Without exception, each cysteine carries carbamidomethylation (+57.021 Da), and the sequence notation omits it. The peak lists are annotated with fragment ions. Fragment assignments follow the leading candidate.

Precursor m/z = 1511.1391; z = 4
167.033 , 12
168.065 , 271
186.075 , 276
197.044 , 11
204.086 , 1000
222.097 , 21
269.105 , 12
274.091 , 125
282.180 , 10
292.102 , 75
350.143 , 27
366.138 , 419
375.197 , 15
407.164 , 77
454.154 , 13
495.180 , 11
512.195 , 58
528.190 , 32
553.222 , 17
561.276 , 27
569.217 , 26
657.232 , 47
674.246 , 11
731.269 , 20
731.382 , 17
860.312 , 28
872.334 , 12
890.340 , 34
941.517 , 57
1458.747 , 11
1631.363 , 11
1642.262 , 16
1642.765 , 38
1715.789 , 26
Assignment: none found
Precursor neutral mass: 6040.527 Da

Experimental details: The digest was prepared with trypsin. Fragmented using HCD.